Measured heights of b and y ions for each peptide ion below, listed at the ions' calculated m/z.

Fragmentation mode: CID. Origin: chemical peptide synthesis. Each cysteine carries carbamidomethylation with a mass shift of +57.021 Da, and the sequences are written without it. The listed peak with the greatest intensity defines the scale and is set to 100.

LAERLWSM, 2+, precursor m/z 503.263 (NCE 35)
150.058	15	y1
185.128	12	b2
237.090	51	y2
314.171	2	b3
346.681	3	y5++
385.221	5	b6++
411.202	2	y6++
423.170	15	y3
428.737	26	b7++
446.721	4	y7++
470.272	13	b4
536.254	4	y4
583.356	25	b5
692.355	7	y5
769.436	100	b6
821.397	33	y6
856.468	59	b7
892.435	6	y7

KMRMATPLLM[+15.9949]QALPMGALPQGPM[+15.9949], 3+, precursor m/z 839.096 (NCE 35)
263.106	4	y2
320.127	7	y3
465.257	2	b8++
521.799	3	b9++
545.239	29	y5
547.284	2	b4
595.316	4	b10++
618.321	1	b5
658.323	4	y6
659.346	3	b11++
694.864	10	b12++
719.369	7	b6
729.360	2	y7
751.406	49	b13++
786.381	2	y8
799.933	1	b14++
865.453	2	b15++
893.964	1	b16++
929.506	10	b8
986.024	100	b18++
1014.475	22	y10
1034.551	3	b19++
1098.580	45	b20++
1127.559	42	y11
1128.572	28	y21++
1326.654	2	y13
1473.690	1	y14

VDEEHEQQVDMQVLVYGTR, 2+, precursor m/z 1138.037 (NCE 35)
333.188	6	y3
496.251	50	y4
591.303	4	y10++
595.320	47	y5
605.255	3	b10++
610.247	15	b5
640.837	6	y11++
670.775	6	b11++
708.404	53	y6
739.289	36	b6
768.896	6	y13++
784.338	3	b13++
807.472	35	y7
833.417	3	y14++
840.880	3	b14++
867.348	32	b7
890.415	1	b15++
901.946	64	y15++
935.531	32	y8
966.468	60	y16++
971.946	6	b16++
995.406	42	b8
1000.457	4	b17++
1030.989	67	y17++
1050.981	4	b18++
1066.571	83	y9
1088.502	11	y18++
1094.475	100	b9
1181.598	97	y10
1209.502	61	b10
1280.667	56	y11
1340.542	18	b11
1408.725	49	y12
1468.601	26	b12
1536.784	43	y13
1567.669	38	b13
1665.827	40	y14
1680.753	25	b14
1779.822	42	b15
1942.885	14	b16

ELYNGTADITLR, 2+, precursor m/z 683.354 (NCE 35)
243.134	8	b2
288.203	17	y2
389.251	99	y3
406.197	8	b3
480.759	10	y9++
502.335	55	y4
520.240	11	b4
562.291	70	y10++
577.262	7	b5
617.362	62	y5
618.833	15	y11++
688.399	37	y6
749.346	4	b7
789.446	36	y7
846.468	100	y8
864.373	12	b8
960.511	79	y9
977.457	14	b9
1078.505	4	b10
1123.574	36	y10
1191.589	3	b11